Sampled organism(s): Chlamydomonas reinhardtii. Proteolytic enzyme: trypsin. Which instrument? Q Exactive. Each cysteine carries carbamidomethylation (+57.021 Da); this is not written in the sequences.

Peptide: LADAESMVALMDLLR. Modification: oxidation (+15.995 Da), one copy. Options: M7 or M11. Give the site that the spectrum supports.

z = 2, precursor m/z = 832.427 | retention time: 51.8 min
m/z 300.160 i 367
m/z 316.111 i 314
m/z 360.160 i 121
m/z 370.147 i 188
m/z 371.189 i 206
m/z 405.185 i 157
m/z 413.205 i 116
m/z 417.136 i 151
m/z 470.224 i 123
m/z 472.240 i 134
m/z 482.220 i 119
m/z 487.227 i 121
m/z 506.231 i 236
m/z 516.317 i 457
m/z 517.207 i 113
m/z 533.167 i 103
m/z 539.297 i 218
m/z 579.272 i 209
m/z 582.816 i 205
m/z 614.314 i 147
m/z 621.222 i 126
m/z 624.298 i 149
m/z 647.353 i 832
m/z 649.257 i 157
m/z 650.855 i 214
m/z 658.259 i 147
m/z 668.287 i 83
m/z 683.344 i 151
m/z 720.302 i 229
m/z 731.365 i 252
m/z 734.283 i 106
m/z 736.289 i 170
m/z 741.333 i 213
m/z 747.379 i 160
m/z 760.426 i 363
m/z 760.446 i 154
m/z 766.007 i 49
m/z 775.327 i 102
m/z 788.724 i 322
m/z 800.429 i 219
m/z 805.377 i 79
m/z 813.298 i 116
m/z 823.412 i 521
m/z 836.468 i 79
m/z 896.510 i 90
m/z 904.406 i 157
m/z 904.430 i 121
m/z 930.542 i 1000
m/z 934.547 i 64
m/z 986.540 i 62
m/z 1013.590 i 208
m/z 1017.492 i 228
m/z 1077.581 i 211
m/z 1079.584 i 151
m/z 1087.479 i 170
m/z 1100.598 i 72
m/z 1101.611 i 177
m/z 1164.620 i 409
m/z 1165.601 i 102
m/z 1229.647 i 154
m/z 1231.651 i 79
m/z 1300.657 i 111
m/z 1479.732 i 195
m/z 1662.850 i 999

The peptide is LADAESM(+15.99)VALMDLLR, with the modification on M7. On the basis of y5 at 647.353, y8 at 930.542 and b10 at 1017.492, the site that fits is M7, not M11.

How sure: confident
Ions assigned:
516.32 y4
647.35 y5
760.45 y6
930.54 y8
1077.58 y9
539.30 y9^2
1164.62 y10
582.82 y10^2
1479.73 y13
300.16 b3
371.19 b4
904.41 b9
1017.49 b10
1013.59 y9-CH4SO
731.37 y13-H2O^2
482.22 b5-H2O
800.43 prec-CH4SO^2
823.41 prec-H2O^2
360.16 int. LMD
405.19 int. SM(+15.99)VA